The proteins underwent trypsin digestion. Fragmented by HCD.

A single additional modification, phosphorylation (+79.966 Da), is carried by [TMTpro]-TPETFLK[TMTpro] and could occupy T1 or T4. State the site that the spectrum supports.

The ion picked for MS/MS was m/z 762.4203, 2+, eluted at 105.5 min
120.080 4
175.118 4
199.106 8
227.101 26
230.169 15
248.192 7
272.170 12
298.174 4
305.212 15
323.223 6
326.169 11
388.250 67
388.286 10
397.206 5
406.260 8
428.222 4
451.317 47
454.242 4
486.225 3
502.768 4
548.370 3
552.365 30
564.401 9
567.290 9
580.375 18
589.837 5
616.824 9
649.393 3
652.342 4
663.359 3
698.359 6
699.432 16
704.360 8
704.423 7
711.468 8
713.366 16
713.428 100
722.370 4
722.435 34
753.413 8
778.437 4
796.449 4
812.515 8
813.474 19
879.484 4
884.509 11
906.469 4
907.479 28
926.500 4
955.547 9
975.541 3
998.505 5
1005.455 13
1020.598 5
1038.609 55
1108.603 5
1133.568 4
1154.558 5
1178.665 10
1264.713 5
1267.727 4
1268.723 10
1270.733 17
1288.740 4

Modification site T1, peptide [TMTpro]-T[Phospho]PETFLK[TMTpro]. b(1)+ at 486.225, y(4)+ at 812.515 and y(6)+ at 1038.609 can be explained by T1 but not by T4.

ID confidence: 99%
Peak labels: 713.43 = precursor-H3PO4++, 1038.61 = y(6)+, 451.32 = y(1)+, 305.21 = intact tag, 564.40 = y(2)+, 812.52 = y(4)+, 711.47 = y(3)+, 753.41 = precursor-H2O++, 1020.60 = y(6)-H2O+, 120.08 = imm(F), 486.23 = b(1)+, 975.54 = b(6)-H3PO4+